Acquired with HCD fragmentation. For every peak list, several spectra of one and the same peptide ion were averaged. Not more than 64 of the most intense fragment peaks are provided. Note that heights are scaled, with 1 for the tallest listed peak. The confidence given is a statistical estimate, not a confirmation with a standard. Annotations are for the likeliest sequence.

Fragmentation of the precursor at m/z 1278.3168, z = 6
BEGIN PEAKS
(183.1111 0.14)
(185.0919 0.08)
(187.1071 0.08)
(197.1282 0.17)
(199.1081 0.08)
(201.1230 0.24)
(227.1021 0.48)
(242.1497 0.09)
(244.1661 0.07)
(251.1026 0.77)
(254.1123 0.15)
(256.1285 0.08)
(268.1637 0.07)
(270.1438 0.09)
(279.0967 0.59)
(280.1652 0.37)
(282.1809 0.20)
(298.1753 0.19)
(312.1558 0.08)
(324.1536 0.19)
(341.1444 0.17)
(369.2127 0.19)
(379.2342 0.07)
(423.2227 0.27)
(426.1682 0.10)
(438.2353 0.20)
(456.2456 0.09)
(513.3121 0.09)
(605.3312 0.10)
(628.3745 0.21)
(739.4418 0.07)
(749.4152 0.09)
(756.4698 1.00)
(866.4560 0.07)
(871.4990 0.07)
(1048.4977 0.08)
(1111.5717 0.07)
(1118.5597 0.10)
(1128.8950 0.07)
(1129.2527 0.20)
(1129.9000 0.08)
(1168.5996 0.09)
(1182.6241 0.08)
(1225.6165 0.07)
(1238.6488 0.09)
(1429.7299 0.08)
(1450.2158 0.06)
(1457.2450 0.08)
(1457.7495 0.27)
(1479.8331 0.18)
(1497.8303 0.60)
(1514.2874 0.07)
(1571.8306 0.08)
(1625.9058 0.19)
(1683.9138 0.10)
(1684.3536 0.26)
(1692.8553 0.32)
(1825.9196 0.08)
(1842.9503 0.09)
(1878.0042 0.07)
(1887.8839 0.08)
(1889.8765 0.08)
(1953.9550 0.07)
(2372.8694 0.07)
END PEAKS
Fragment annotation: [(244.1661, "y2 +PK"), (187.1071, "y3(2+) +E"), (628.3745, "y5 +RV"), (756.4698, "y6 +K"), (871.4990, "y7 +D"), (1497.8303, "y13"), (749.4152, "y13(2+)"), (1625.9058, "y14 +K"), (1457.2450, "y25(2+)"), (1692.8553, "y30(2+)"), (1128.8950, "y30(3+)"), (279.0967, "b2 +DY"), (426.1682, "b3 +F"), (1048.4977, "b9"), (739.4418, "y6-NH3"), (1479.8331, "y13-H2O"), (1684.3536, "y30-NH3(2+)"), (1889.8765, "b36-NH3(2+)"), (251.1026, "a2"), (183.1111, "int VT-H2O"), (185.0919, "int PS"), (197.1282, "int PV"), (199.1081, "int PE-CO"), (201.1230, "int VT"), (227.1021, "int PE"), (242.1497, "int LQ"), (268.1637, "int PAV"), (280.1652, "int PVT-H2O"), (298.1753, "int PVT"), (324.1536, "int PEP"), (423.2227, "int PEPV"), (513.3121, "int KRVE")]
Peptide call: DYFPEPVTVSWNSGALTSGVHTFPAVLQSSGLYSLSSVVTVPSSSLGTQTYIC[Carbamidomethyl]NVNHKPSNTKVDKRVEPK 60%